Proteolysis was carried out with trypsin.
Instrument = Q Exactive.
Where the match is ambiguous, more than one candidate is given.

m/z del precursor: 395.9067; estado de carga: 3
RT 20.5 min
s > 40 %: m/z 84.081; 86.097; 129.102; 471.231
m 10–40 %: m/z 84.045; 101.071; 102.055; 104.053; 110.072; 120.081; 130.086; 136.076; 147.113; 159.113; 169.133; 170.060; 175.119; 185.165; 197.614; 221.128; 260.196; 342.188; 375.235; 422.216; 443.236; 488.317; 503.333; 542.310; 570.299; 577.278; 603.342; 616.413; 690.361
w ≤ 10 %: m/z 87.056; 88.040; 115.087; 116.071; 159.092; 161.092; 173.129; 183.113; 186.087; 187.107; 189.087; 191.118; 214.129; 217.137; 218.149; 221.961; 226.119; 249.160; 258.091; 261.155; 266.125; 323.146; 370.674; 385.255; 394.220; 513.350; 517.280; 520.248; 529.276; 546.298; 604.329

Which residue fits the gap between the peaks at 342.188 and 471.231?
Here the gap is 129.043, a match for glutamate (E) with its residue mass of 129.043.

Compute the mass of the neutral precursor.
1184.698 Da, found by subtracting 1.00728 from the m/z and multiplying the difference by 3.

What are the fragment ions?
E-H2O immonium 84.05, K-NH3 immonium 84.08, L/I immonium 86.10, Q immonium 101.07, E immonium 102.06, y1-H2O 129.10, y1-NH3 130.09, y1 147.11, b2 214.13, b3 342.19, a4 443.24, b4 471.23, y4 503.33, b5 570.30, y5 616.41

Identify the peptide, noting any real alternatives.
RGQEVISLRK
Conf.: firm

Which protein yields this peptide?
Importin subunit alpha (DPMN_018212, A0A9D4NGR0), residues 22 to 31.

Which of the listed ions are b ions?
b2, b3, b4 and b5.

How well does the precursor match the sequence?
Calc. m/z 395.9069, error -0.6 ppm.

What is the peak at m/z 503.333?
At m/z 503.333 the ion is y4, which denotes the last 4 residues (SLRK), charge 1+.